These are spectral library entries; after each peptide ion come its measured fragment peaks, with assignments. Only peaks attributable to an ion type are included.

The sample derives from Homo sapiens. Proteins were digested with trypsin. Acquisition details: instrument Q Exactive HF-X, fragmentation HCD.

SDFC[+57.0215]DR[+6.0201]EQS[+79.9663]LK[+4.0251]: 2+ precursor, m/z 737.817
<pre>
203.066=2 "b2"
264.222=4 "y2"
333.242=2 "y3-H3PO4"
514.263=2 "y8-H3PO4(2+)"
557.224=1 "b9-H3PO4(2+)"
587.800=19 "y9-H3PO4(2+)"
636.785=2 "y9(2+)"
645.308=2 "y10-H3PO4(2+)"
688.329=12 "y5"
688.828=100 "precursor-H3PO4(2+)"
752.467=3 "y6-H3PO4"
787.314=1 "b6"
850.452=1 "y6"
867.494=2 "y7-H3PO4"
916.355=3 "b7"
1027.532=3 "y8-H3PO4"
1044.410=4 "b8"
1113.442=7 "b9-H3PO4"
1174.577=2 "y9-H3PO4"
1226.519=9 "b10-H3PO4"
</pre>
Confidence: 99%

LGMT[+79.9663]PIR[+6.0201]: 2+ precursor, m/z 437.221
<pre>
237.660=9 "y4-H3PO4(2+)"
303.181=11 "y5-H3PO4(2+)"
331.691=13 "y6-H3PO4(2+)"
391.276=50 "y3"
474.313=31 "y4-H3PO4"
605.352=30 "y5-H3PO4"
662.375=100 "y6-H3PO4"
760.352=17 "y6"
</pre>
Confidence: 99%

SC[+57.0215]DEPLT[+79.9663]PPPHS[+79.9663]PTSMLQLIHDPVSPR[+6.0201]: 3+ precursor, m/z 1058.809
<pre>
248.070=13 "b2"
363.097=19 "b3"
392.159=13 "int. PLT[+79.9663]"
492.141=32 "b4"
561.347=100 "y5"
676.372=15 "y6"
785.316=42 "b7-H3PO4"
813.435=37 "y7"
848.964=12 "y15(2+)"
926.519=19 "y8"
1000.530=9 "y18-H3PO4(2+)"
1026.153=19 "precursor-H3PO4(3+)"
1039.608=17 "y9"
1049.055=19 "y19-H3PO4(2+)"
1097.586=84 "y20-H3PO4(2+)"
1137.559=9 "y20-H2O(2+)"
1146.576=76 "y20(2+)"
1167.661=9 "y10"
1696.911=11 "y15"
</pre>
Confidence: 98%

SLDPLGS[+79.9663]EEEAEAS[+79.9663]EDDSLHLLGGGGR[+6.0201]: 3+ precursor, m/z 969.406
<pre>
201.124=56 "b2"
211.144=20 "int. PL"
213.087=21 "int. DP"
268.166=19 "int. PLG"
316.150=46 "b3"
386.728=33 "y8(2+)"
409.223=93 "y5"
522.309=100 "y6"
544.304=24 "y11(2+)"
635.393=80 "y7"
700.847=27 "y14-H3PO4(2+)"
701.348=29 "y14-H3PO4(2+)+i"
736.369=55 "y15-H3PO4(2+)"
772.456=58 "y8"
800.889=26 "y16-H3PO4(2+)"
836.415=46 "y17-H3PO4(2+)"
864.359=47 "y24(3+)"
900.935=32 "y18-H3PO4(2+)"
972.571=28 "y10"
1141.986=37 "y22-H3PO4(2+)"
1247.059=21 "y24-H3PO4(2+)"
1471.714=35 "y15-H3PO4"
</pre>
Confidence: 99%